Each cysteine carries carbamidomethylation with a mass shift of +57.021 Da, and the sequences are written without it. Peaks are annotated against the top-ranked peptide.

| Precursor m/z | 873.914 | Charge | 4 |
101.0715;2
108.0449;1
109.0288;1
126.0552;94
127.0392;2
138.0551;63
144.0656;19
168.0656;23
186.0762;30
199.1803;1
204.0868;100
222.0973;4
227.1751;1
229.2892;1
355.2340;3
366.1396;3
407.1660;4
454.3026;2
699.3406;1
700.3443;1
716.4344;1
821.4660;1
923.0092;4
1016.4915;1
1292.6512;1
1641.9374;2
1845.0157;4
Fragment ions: b2 +LL = 227.18, b3 +Q = 355.23, b4 +V = 454.30, b6 +VY = 716.43, a2 = 199.18, ox HexNAc fragment = 138.06, ox HexNAc fragment = 144.07, ox HexNAc-2H2O = 168.07, ox HexNAc-H2O = 186.08, ox HexNAc = 204.09, ox HexHexNAc = 366.14, Y0^2+ = 821.47, Y1^2+ = 923.01, Y0 = 1641.94, Y1 = 1845.02, immonium Q = 101.07
Rank 1: LLQVVYLHSNNITK with an N-glycan of about 1851 Da, composition not settled (fairly confident)

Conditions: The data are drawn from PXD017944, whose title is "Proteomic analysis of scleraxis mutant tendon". Organism(s): Mus musculus. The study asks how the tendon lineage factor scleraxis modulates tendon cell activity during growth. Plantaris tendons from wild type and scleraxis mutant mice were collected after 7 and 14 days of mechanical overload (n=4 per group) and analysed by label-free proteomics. The sample: material: plantaris tendon; genotype: wild type; treatment: mechanical overload; time: 14 days overload; extract: 4 M guanidine-HCl soluble fraction. Digested with trypsin. Instrument of acquisition: Q Exactive.